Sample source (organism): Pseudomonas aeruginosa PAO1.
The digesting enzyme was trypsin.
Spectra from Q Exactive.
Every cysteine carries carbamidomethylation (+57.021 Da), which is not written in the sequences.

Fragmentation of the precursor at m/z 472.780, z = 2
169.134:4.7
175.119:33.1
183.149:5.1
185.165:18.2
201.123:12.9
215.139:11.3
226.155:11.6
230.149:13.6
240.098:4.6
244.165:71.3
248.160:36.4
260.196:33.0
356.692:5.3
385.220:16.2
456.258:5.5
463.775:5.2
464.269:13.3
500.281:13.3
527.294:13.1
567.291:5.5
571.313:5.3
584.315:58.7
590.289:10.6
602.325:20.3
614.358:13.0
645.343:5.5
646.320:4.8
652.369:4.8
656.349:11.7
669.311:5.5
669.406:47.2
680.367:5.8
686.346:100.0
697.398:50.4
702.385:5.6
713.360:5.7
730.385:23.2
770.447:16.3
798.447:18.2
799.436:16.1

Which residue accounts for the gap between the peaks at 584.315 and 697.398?
The match is leucine or isoleucine (L/I): gap 113.083, residue mass 113.084.

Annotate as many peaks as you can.
248.160 -> y2+; 385.220 -> b3+; 456.258 -> b4+; 527.294 -> b5+; 584.315 -> b6+; 697.398 -> b7+; 798.447 -> b8+; 230.149 -> y2-H2O+; 201.123 -> y4-NH3++; 770.447 -> y8-H2O+; 567.291 -> b6-NH3+; 680.367 -> b7-NH3+; 669.406 -> a7+; 463.775 -> precursor-H2O++; 464.269 -> precursor-NH3++

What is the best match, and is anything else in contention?
RIDAAGLTK
Assignment confidence: 0.99

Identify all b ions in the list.
b3, b4, b5, b6, b7 and b8.

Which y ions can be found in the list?
y2.

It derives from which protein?
endopeptidase La (ALP65_100188, A0A3M5DGL2), residues 271 to 279; number of other genes with the same peptide: 1.